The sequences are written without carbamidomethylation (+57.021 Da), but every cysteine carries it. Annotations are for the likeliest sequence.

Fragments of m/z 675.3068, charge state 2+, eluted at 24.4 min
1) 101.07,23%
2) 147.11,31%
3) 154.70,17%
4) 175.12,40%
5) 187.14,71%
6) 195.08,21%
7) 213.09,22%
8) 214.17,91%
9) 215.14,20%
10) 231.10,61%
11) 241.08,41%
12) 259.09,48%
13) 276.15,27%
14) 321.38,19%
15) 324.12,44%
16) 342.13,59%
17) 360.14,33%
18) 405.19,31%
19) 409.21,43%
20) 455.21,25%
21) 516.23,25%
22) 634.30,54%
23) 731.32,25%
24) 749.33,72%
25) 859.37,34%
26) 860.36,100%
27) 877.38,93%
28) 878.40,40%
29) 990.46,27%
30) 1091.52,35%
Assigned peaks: 147.11 y1, 276.15 y2, 405.19 y3, 634.30 y5, 749.33 y6, 877.38 y7, 990.46 y8, 1091.52 y9, 259.09 b2, 360.14 b3, 516.23 y4-NH3, 731.32 y6-H2O, 859.37 y7-H2O, 860.36 y7-NH3, 241.08 b2-H2O, 342.13 b3-H2O, 455.21 b4-H2O, 231.10 a2, 101.07 immonium Q
Assignment: EETIQDTQEEK (prob. 99%)
Modifications: none
Bond coverage: 8 of 10
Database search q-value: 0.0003
Protein match: Band 4.1-like protein 2 (Epb41l2, O70318)
Protein positions: 167-177
Measured neutral mass: 1348.599 Da

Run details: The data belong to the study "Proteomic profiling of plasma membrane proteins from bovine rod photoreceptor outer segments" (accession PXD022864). The study covers Bos taurus and Mus musculus. The sample: material: retina serial section; section number: 4. Digest: trypsin. MS2 spectra: HCD, acquired on Q Exactive HF.